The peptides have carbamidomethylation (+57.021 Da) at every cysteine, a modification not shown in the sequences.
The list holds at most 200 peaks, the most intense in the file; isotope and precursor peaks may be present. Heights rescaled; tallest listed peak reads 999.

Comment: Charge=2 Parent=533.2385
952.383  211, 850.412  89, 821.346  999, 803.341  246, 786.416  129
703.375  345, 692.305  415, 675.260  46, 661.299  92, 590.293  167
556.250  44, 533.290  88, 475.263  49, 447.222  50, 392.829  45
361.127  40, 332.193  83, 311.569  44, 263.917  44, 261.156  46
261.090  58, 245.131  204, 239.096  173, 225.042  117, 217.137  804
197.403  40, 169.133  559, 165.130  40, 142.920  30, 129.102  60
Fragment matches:
ion	m/z
y2 +NK	261.156
y3 +A	332.193
y4 +D	447.222
y7 +GGM	692.305
y8 +E	821.346
y9 +M	952.383
b2 +LM	245.131
y1-H2O	129.102
y8-H2O	803.341
a2	217.137
int. ME	261.090
Best match: LMEGGMDANK
Conf.: high, 99%
Not ruled out: n/a
Mods: none
Molecular formula: C42H72N12O16S2
Calculated monoisotopic mass: 1064.4631 Da
Mass error: -0.6 ppm
Intensity explained: 59%
Cleavages seen: 6 of 9
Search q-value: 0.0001
Taxon: Trichoplusia ni
Order not shown by the fragments: G4-M6, N9-K10

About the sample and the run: Organisms in this study: Spodoptera frugiperda and Trichoplusia ni. The protease used was trypsin. The software merged each recognised isotope cluster into one peak at charge 1.